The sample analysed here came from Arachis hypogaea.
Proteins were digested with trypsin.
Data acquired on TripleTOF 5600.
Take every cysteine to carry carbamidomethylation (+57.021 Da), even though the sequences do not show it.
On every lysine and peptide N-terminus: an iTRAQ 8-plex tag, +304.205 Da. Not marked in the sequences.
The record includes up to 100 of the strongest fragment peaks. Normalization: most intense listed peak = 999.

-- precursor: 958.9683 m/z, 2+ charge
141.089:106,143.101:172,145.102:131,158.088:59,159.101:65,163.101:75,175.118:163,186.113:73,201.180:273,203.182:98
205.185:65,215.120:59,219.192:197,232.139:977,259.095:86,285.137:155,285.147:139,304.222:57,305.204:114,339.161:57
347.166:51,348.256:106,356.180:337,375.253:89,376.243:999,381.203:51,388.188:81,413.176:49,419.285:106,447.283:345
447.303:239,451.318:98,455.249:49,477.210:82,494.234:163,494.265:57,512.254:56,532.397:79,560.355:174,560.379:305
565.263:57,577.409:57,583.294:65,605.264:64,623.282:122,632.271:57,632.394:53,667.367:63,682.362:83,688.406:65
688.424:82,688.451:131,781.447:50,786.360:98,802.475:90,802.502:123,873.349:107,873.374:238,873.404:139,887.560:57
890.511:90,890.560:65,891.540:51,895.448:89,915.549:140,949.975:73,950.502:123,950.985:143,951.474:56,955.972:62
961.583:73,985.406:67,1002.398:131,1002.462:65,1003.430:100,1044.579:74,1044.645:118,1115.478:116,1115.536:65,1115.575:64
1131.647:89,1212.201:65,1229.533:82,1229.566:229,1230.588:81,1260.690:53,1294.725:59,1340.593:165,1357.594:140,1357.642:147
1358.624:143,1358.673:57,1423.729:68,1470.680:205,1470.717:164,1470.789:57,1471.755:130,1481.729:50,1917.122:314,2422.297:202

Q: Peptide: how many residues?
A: 14 residues long.

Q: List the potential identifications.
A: AALQNLESYEFDGR - very strong

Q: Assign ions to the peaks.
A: y1 175.118, y2 232.139, y3 347.166, a1 348.256, b1 376.243, a2 419.285, b2 447.283, y4-NH3 477.210, y4 494.234, b3 560.379, y5-H2O 605.264, y5 623.282, b4 688.424, b5 802.475, y7 873.374, a6 887.560, b6 915.549, precursor-H2O^2+ 949.975, y8 1002.398, b7 1044.579, y9 1115.478, b8 1131.647, y10 1229.533, y11-NH3 1340.593, y11 1357.594, b10 1423.729, y12 1470.680